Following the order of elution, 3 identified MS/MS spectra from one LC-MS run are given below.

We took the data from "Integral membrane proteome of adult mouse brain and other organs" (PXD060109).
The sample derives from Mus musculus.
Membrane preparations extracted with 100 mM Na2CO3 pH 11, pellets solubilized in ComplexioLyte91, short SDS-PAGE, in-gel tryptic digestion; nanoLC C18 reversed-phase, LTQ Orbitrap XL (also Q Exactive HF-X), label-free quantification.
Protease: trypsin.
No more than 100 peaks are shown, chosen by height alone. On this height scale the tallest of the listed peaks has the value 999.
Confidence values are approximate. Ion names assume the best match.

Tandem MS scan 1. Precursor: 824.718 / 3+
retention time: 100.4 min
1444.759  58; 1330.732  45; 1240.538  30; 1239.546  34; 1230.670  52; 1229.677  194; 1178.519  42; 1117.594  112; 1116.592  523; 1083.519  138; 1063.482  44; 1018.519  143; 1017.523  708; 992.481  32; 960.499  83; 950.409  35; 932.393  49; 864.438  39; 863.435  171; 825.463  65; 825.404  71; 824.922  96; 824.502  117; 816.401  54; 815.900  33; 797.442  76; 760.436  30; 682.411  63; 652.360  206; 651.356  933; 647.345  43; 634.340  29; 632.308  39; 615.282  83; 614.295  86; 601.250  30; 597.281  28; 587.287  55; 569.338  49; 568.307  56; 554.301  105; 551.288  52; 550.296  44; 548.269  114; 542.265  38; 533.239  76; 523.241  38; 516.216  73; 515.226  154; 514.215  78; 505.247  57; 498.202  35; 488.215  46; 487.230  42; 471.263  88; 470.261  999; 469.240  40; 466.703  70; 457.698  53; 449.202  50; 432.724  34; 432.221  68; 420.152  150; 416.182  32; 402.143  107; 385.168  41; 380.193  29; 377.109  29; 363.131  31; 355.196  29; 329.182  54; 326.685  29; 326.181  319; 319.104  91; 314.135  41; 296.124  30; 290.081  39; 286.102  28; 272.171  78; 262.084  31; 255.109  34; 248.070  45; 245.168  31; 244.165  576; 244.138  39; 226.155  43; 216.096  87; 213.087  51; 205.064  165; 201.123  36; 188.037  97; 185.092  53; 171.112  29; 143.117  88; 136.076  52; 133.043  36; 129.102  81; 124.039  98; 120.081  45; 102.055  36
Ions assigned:
272.171 y2 +PR
554.301 y5 +PNA
651.356 y6 +P
326.181 y6^2
863.435 y8 +PD
432.221 y8^2
992.481 y9 +E
1239.546 y11 +SC(cam)
171.112 b2 +GI
355.196 b4 +PS
143.117 a2
296.124 internal PSE-H2O
314.135 internal PSE
377.109 internal SC(cam)E
380.193 internal PPNA
385.168 internal PSEA
514.215 internal PSEAE
102.055 Imm-E
120.081 Imm-F
133.043 Imm-C(cam)
326.685 y6^2+i
432.724 y8^2+i
652.360 y6+i
864.438 y8+i
First choice: GIPSEAESFTTLSC(cam)EPDPPNAPR
Conf.: 90%
Neutral mass: 2471.132 Da

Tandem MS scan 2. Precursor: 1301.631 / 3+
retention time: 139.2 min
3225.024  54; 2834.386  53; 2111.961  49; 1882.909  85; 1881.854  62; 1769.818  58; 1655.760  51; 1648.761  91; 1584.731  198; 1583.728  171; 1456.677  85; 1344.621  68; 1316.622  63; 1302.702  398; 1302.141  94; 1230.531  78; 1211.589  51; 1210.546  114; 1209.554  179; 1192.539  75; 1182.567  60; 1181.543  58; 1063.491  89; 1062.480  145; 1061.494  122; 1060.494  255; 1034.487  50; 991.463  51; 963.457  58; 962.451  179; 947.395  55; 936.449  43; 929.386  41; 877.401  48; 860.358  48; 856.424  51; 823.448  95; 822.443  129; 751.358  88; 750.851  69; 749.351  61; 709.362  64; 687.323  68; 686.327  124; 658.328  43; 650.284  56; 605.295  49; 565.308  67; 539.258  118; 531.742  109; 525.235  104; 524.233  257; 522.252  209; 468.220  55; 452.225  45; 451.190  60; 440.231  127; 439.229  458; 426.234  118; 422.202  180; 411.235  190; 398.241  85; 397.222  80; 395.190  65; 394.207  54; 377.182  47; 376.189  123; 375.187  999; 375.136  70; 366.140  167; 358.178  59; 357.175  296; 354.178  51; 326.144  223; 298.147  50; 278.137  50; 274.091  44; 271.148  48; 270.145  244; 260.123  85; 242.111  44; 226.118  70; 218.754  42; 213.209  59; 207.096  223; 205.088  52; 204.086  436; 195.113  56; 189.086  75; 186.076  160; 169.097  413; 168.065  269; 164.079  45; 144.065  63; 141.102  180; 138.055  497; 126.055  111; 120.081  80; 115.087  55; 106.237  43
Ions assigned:
207.096 y2 +TS
278.137 y3 +A
375.187 y4 +P
522.252 y5 +F
1060.494 y11
1583.728 y16
426.234 b5
709.362 b7 +PW
822.443 b8 +L
1655.760 b17
189.086 y2-H2O
260.123 y3-H2O
357.175 y4-H2O
398.241 a5
270.145 internal PAT
326.144 internal PGGN
354.178 internal PQGA
395.190 internal PPEA
397.222 internal PWL
439.229 internal PGGNL
452.225 internal PAPW
468.220 internal PQGAN
524.233 internal PPEAE
539.258 internal PQGANA
565.308 internal PAPWL
120.081 Imm-F
271.148 internal PAT+i
358.178 y4-H2O+i
376.189 y4+i
440.231 internal PGGNL+i
525.235 internal PPEAE+i
823.448 b8+i
1061.494 y11+i
1584.731 y16+i
First choice: SGLPAPWLSLSGDDSGDLLPGGNLPPEAEPQGANAFPATS
Conf.: 90%
Neutral mass: 3901.871 Da

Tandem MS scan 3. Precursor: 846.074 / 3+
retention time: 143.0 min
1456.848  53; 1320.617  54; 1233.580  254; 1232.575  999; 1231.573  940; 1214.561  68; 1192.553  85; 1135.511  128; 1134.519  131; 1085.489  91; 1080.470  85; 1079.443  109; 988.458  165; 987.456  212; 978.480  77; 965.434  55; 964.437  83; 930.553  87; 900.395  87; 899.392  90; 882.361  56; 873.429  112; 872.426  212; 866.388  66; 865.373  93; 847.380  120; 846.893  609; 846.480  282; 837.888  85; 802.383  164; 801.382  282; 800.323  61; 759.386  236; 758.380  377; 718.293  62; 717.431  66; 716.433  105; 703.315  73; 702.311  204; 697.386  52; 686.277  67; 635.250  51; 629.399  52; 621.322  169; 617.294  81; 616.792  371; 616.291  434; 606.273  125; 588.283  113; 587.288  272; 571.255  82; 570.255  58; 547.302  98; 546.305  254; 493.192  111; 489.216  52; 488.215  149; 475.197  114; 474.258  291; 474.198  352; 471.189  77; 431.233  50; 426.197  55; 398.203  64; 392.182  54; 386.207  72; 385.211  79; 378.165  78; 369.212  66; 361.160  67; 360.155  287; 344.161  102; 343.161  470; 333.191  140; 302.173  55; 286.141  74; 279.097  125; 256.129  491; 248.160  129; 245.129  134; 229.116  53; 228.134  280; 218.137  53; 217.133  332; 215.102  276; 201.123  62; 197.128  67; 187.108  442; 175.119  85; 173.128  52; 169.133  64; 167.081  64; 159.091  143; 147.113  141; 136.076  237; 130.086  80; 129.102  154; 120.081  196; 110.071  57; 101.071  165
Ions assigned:
147.113 y1 +K
333.191 y2 +W
546.305 y5 +GGV
758.380 y7 +PD
872.426 y8 +N
987.456 y9 +D
1134.519 y10 +F
1231.573 y11 +P
616.291 y11^2
215.102 b2 +DV
343.161 b3 +Q
474.198 b4 +M
587.288 b5 +L
702.311 b6 +D
801.382 b7 +V
964.437 b8 +Y
1192.553 b10 +DL
129.102 y1-H2O
130.086 y1-NH3
570.255 b5-NH3
187.108 a2
201.123 internal LD-CO
217.133 internal PF-CO
228.134 internal VQ
229.116 internal LD
245.129 internal PF
279.097 internal YD
360.155 internal MLD
378.165 internal DVY
392.182 internal YDL
426.197 internal PDGGV
488.215 internal QMLD
493.192 internal DVYD
571.255 internal PFDNP
686.277 internal PFDNPD
101.071 Imm-Q
120.081 Imm-F
136.076 Imm-Y
159.091 Imm-W
218.137 internal PF-CO+i
344.161 b3+i
361.160 internal MLD+i
475.197 b4+i
489.216 internal QMLD+i
616.792 y11^2+i
617.294 y11^2+2i
703.315 b6+i
759.386 y7+i
802.383 b7+i
873.429 y8+i
965.434 b8+i
988.458 y9+i
1232.575 y11+i
1233.580 y11+2i
First choice: DVQMLDVYDLIPFDNPDGGVWK
Conf.: 99%
Neutral mass: 2535.200 Da